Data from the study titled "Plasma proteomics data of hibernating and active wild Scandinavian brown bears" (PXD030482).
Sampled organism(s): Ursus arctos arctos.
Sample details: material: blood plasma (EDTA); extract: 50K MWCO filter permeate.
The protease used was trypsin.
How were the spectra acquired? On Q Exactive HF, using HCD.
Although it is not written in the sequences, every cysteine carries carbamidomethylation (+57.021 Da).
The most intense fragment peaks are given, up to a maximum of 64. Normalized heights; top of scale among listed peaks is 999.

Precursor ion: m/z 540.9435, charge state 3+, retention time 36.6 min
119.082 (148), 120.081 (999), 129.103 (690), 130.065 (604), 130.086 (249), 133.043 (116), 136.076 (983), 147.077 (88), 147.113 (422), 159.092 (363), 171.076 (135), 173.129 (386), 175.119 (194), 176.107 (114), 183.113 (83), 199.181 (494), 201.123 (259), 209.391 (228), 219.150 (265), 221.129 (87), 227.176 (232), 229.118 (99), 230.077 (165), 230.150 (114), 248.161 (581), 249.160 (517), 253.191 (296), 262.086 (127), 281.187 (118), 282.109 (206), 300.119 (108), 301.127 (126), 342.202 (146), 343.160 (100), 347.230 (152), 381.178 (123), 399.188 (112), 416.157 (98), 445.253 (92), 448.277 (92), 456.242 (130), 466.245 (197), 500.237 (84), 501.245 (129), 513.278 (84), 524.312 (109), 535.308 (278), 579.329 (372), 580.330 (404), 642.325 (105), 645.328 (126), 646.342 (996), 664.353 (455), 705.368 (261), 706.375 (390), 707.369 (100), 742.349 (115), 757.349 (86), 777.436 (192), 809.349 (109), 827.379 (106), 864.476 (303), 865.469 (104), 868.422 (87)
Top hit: LLDNWDSLT(fo)STVTK (prob. 85%)
Modifications: formylation on T9
Calculated monoisotopic mass: 1619.8043 Da
Mass error: +2.7 ppm
Bond coverage: 12 of 13
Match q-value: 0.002
Precursor neutral mass: 1619.809 Da
What each peak is:
119.082 148 none
120.081 999 none
129.103 690 y1-H2O
130.065 604 none
130.086 249 y1-NH3
133.043 116 none
136.076 983 none
147.077 88 none
147.113 422 y1
159.092 363 Imm-W
171.076 135 none
173.129 386 none
175.119 194 none
176.107 114 none
183.113 83 none
199.181 494 a2
201.123 259 none
209.391 228 none
219.150 265 none
221.129 87 none
227.176 232 b2
229.118 99 none
230.077 165 none
230.150 114 y2-H2O
248.161 581 y2
249.160 517 none
253.191 296 none
262.086 127 none
281.187 118 none
282.109 206 none
300.119 108 none
301.127 126 none
342.202 146 b3
343.160 100 int(LDN)
347.230 152 y3
381.178 123 none
399.188 112 none
416.157 98 int(DNW)
445.253 92 none
448.277 92 y4
456.242 130 b4
466.245 197 none
500.237 84 none
501.245 129 none
513.278 84 none
524.312 109 none
535.308 278 y5
579.329 372 none
580.330 404 none
642.325 105 b5
645.328 126 none
646.342 996 y6-H2O
664.353 455 y6
705.368 261 none
706.375 390 none
707.369 100 none
742.349 115 none
757.349 86 b6
777.436 192 y7
809.349 109 none
827.379 106 none
864.476 303 y8
865.469 104 none
868.422 87 none